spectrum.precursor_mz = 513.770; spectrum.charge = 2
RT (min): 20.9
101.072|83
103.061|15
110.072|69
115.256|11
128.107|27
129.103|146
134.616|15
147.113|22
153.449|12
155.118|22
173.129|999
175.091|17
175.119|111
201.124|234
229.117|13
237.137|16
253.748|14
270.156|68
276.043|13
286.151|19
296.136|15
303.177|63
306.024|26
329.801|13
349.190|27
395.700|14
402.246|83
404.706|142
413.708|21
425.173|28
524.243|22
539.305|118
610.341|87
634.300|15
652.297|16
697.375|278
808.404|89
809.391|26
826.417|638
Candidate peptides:
1. TVESAHVQR | almost certain
Modified residues: none; Monoisotopic mass: 1025.5254 Da; Residues the ladder does not order: T1-V2
Peak annotations:
imm. Q 101.072
imm. H 110.072
a2 173.129
y1 175.119
b2 201.124
internal-VE 229.117
y4++ 270.156
y2-NH3 286.151
internal-SAH 296.136
y2 303.177
y6++ 349.190
y3 402.246
y7-H2O++ 404.706
y7++ 413.708
y4 539.305
y5 610.341
y6 697.375
y7-H2O 808.404
y7-NH3 809.391
y7 826.417

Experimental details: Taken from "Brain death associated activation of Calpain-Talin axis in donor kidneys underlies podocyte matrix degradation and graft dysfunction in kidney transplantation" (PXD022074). The biological material was derived from Homo sapiens. Experimental condition: run type: fraction series; material: kidney cortex biopsy, pooled; fraction: gel slice 15. Digestion protease: trypsin. Mass spectrometer used: Q Exactive HF.